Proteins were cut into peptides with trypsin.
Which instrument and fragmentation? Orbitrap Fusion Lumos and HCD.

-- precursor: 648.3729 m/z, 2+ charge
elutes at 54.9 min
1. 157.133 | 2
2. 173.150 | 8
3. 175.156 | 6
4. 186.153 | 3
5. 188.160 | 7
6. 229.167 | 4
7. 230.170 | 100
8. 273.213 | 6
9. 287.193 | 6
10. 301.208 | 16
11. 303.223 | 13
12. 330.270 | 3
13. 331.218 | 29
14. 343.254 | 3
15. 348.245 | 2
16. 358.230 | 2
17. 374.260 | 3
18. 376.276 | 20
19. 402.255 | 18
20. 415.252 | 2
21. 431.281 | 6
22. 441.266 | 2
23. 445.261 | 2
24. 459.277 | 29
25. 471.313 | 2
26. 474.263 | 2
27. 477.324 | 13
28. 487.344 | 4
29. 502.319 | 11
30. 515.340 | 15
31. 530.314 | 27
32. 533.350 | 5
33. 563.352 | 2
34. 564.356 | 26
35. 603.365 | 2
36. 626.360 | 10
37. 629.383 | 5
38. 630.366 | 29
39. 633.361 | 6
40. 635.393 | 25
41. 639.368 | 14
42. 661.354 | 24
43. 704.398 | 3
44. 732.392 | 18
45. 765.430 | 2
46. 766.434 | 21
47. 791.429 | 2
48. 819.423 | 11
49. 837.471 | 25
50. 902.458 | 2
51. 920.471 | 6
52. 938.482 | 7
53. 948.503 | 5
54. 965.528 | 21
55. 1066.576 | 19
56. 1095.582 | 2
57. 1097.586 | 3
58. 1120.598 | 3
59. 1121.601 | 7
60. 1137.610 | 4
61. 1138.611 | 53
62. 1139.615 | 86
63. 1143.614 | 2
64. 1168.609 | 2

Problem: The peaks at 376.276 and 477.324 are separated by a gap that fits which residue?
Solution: Observed 101.048, residue mass 101.048, matched to threonine (T).

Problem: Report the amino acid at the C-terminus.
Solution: K = lysine.

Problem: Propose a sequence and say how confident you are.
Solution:
- [TMT6plex]-TQAMASTK[TMT6plex] (99%)

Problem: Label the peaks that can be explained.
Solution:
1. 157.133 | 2 ?
2. 173.150 | 8 ?
3. 175.156 | 6 ?
4. 186.153 | 3 ?
5. 188.160 | 7 ?
6. 229.167 | 4 ?
7. 230.170 | 100 intact tag
8. 273.213 | 6 ?
9. 287.193 | 6 ?
10. 301.208 | 16 ?
11. 303.223 | 13 a1
12. 330.270 | 3 ?
13. 331.218 | 29 b1
14. 343.254 | 3 ?
15. 348.245 | 2 ?
16. 358.230 | 2 ?
17. 374.260 | 3 ?
18. 376.276 | 20 y1
19. 402.255 | 18 ?
20. 415.252 | 2 ?
21. 431.281 | 6 a2
22. 441.266 | 2 b2-H2O
23. 445.261 | 2 ?
24. 459.277 | 29 b2
25. 471.313 | 2 ?
26. 474.263 | 2 y7-H2O 2+
27. 477.324 | 13 y2
28. 487.344 | 4 ?
29. 502.319 | 11 a3
30. 515.340 | 15 ?
31. 530.314 | 27 b3
32. 533.350 | 5 ?
33. 563.352 | 2 ?
34. 564.356 | 26 y3
35. 603.365 | 2 ?
36. 626.360 | 10 ?
37. 629.383 | 5 ?
38. 630.366 | 29 ?
39. 633.361 | 6 a4
40. 635.393 | 25 y4
41. 639.368 | 14 prec-H2O 2+
42. 661.354 | 24 b4
43. 704.398 | 3 a5
44. 732.392 | 18 b5
45. 765.430 | 2 ?
46. 766.434 | 21 y5
47. 791.429 | 2 a6
48. 819.423 | 11 b6
49. 837.471 | 25 y6
50. 902.458 | 2 b7-H2O
51. 920.471 | 6 b7
52. 938.482 | 7 ?
53. 948.503 | 5 y7-NH3
54. 965.528 | 21 y7
55. 1066.576 | 19 ?
56. 1095.582 | 2 ?
57. 1097.586 | 3 ?
58. 1120.598 | 3 ?
59. 1121.601 | 7 ?
60. 1137.610 | 4 ?
61. 1138.611 | 53 ?
62. 1139.615 | 86 ?
63. 1143.614 | 2 ?
64. 1168.609 | 2 ?

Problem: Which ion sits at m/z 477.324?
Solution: At m/z 477.324 the ion is y2, which denotes the last 2 residues (TK), charge 1+.